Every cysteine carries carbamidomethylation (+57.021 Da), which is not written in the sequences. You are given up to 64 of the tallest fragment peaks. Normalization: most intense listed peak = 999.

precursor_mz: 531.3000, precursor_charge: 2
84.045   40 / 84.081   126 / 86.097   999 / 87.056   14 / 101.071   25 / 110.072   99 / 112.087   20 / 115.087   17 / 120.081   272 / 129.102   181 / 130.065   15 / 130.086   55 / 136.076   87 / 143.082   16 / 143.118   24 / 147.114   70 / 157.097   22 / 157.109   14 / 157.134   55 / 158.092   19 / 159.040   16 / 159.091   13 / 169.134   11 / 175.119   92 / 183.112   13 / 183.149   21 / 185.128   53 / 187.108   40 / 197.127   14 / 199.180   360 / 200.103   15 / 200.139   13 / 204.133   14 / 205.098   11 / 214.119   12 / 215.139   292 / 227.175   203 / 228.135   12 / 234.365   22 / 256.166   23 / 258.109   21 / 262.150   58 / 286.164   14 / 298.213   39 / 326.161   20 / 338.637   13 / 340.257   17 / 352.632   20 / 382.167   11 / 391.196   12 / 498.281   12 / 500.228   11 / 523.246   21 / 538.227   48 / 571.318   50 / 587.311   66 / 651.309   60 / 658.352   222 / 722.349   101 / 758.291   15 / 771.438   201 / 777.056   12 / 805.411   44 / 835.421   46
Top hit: LLLALM(ox)ESR, 45%; or LLLAIM(ox)ESR, 45%
The I/L forms fit the peaks equally well.
Neutral mass: 1060.585 Da
Annotation, assuming the first: 175.119 y1 | 262.150 y2 | 391.196 y3 | 538.227 y4 | 651.309 y5 | 326.161 y5^2 | 722.349 y6 | 835.421 y7 | 227.175 b2 | 340.257 b3 | 157.109 y1-H2O | 158.092 y1-NH3 | 587.311 y5-CH4SO | 658.352 y6-CH4SO | 771.438 y7-CH4SO | 199.180 a2 | 157.134 int LA-CO | 185.128 int LA | 298.213 int LLA | 84.045 imm. E-H2O | 86.097 imm. L/I | 112.087 imm. R-NH3

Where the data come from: Sample organism: Homo sapiens. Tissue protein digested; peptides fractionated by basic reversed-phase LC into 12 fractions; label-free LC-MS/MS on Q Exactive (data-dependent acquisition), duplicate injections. Recorded for this sample: material: lung tissue; clinical group: lung squamous cell carcinoma tumor; method: label-free LC-MS/MS, Q Exactive, basic reversed-phase fractionation; fraction: bRPLC fraction 07. Digestion was done with trypsin. Ion dissociation was performed by HCD.